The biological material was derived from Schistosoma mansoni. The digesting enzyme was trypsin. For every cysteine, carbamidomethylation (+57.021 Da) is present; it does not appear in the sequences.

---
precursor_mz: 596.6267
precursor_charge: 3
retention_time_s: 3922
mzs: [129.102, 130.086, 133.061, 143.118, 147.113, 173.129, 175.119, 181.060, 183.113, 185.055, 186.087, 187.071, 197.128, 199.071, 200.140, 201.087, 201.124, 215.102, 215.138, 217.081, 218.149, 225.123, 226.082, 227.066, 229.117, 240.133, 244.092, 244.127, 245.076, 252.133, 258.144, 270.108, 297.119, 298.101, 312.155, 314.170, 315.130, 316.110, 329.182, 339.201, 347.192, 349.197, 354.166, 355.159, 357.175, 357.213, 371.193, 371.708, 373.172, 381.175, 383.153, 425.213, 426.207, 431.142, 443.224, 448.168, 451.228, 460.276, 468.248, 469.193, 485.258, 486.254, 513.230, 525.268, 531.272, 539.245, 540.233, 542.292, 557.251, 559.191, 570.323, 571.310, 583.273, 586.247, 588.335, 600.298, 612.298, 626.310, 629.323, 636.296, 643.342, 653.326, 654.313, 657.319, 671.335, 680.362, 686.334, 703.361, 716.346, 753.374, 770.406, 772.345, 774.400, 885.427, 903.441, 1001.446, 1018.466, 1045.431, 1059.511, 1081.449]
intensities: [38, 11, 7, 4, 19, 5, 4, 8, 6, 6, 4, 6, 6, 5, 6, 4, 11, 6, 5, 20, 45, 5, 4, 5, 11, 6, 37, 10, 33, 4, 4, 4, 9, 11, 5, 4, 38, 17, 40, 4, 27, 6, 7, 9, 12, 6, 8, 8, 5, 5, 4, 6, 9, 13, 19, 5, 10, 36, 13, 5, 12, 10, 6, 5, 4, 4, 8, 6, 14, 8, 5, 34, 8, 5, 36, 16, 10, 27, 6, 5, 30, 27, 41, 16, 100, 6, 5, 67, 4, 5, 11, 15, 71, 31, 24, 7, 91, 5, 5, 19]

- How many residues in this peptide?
  It has 16 residues.

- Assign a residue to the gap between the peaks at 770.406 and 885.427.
  Gap 115.021: aspartate (D), residue mass 115.027.

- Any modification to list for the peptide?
  No.

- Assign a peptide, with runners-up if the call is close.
  LDKENAVDEADQLEAK
Match confidence: 0.99
Runners-up: none in contention

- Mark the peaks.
  129.102 (y1-H2O+) | 130.086 (y1-NH3+) | 147.113 (y1+) | 186.087 (NA internal) | 187.071 (AD internal) | 200.140 (y2-H2O+) | 201.087 (EA internal) | 201.124 (a2+) | 215.102 (VD internal) | 217.081 (DE-CO internal) | 218.149 (y2+) | 226.082 (EN-H2O internal) | 227.066 (DE-H2O internal) | 229.117 (b2+) | 240.133 (KE-H2O internal) | 244.092 (EN internal) | 244.127 (DK internal) | 245.076 (DE internal) | 258.144 (KE internal) | 297.119 (ENA-H2O internal) | 314.170 (LEA internal) | 315.130 (ENA internal) | 329.182 (y3-H2O+) | 339.201 (b3-H2O+) | 347.192 (y3+) | 355.159 (DKE-H2O internal) | 357.175 (DQL internal) | 357.213 (b3+) | 371.193 (QLE internal) | 373.172 (DKE internal) | 431.142 (DEAD internal) | 443.224 (KENA internal) | 460.276 (y4+) | 468.248 (b4-H2O+) | 486.254 (b4+) | 570.323 (y5-H2O+) | 571.310 (y5-NH3+) | 583.273 (b5-NH3+) | 588.335 (y5+) | 600.298 (b5+) | 643.342 (a6+) | 653.326 (b6-H2O+) | 654.313 (b6-NH3+) | 671.335 (b6+) | 686.334 (y6-NH3+) | 703.361 (y6+) | 753.374 (b7-NH3+) | 770.406 (b7+) | 774.400 (y7+) | 885.427 (b8+) | 903.441 (y8+) | 1001.446 (y9-NH3+) | 1018.466 (y9+)

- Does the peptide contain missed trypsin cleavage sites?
  1 in total, after K3.

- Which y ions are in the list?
  y1, y2, y3, y4, y5, y6, y7, y8 and y9.

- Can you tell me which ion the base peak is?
  Assignment for m/z 671.335: b6+, i.e. the first 6 residues (LDKENA), charge 1+.

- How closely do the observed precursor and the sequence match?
  From the calculated m/z, 596.6268, an error of -0.1 ppm follows.